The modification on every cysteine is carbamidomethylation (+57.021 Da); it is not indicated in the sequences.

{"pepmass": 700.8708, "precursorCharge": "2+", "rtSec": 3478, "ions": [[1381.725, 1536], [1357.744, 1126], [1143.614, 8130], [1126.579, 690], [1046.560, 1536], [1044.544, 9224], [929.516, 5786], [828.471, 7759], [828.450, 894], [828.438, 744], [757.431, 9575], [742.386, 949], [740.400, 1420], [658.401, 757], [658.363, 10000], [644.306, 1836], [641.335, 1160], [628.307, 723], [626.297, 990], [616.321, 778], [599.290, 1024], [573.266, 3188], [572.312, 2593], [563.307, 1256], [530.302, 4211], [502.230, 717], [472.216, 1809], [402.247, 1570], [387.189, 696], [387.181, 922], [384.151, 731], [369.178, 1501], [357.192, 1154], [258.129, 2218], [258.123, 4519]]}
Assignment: AWVDTAVQQNLR, very high
Modified residues: none; Monoisotopic mass: 1399.7208 Da; Precursor error: +4.4 ppm; Backbone bonds with an ion: 8 of 11; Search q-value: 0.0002; Precursor neutral mass: 1399.727 Da
Annotated peaks: y5 at 658.363, y6 at 757.431, y9 at 1044.544, y10 at 1143.614, y7 at 828.471, y8 at 929.516, b2 at 258.123, y4 at 530.302, b5 at 573.266, y10 2+ at 572.312, b6 at 644.306, b4 at 472.216, y3 at 402.247, y6-NH3 at 740.400, y10-H2O 2+ at 563.307, y5-NH3 at 641.335, b3 at 357.192, b6-H2O at 626.297, internal WVDT at 502.230, internal VDTA at 387.189, y10-NH3 at 1126.579

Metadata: Digestion protease: trypsin. Mass spectrometer used: timsTOF HT.